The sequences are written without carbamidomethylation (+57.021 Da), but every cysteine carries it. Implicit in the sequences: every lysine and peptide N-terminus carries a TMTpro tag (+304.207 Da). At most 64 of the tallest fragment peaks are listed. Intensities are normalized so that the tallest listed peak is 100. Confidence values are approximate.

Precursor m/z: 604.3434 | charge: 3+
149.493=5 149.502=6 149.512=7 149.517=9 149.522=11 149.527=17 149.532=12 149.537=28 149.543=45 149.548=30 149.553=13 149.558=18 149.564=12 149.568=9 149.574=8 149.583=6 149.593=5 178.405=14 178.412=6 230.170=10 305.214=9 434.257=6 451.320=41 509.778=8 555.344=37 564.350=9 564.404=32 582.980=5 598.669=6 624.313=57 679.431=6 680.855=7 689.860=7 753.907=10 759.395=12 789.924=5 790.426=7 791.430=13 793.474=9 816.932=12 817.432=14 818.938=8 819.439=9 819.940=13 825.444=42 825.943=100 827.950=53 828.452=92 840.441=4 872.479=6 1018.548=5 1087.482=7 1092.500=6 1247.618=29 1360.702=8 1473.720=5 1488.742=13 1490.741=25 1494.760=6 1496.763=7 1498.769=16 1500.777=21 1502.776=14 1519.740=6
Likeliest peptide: EREGLENDLK
Reliability: near certain
Molecular formula: C65[13C]14H133N17[15N]4O26; Calculated monoisotopic mass: 1810.0082 Da; Error: +0.1 ppm; Explained intensity: 22%; Bond coverage: 5 of 9; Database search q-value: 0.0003; Protein's organism: Homo sapiens; Measured neutral mass: 1810.008 Da
Fragment matches:
b8^2+: 624.313
y1: 451.320
y2: 564.404
b8: 1247.618
b4-NH3: 759.395
cleaved tag: 305.214
y4: 793.474
b6^2+: 509.778
b9: 1360.702
b9^2+: 680.855
y3: 679.431
p-NH3^3+: 598.669
b5-NH3: 872.479
b1: 434.257
b6: 1018.548

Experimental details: Sample organism: Homo sapiens. The study asks whether O-acetyl-ADP-ribose, a byproduct of sirtuin deacetylation, and related metabolites bind proteins. HCT116 cell lysates were treated with water or each metabolite, heated over a temperature gradient, and the soluble proteome was quantified in one TMTpro multiplex using a proteome integral solubility (PISA) assay. The runs are basic reversed-phase fractions of that single multiplex. The digesting enzyme was trypsin. Acquisition: HCD on Orbitrap Fusion Lumos.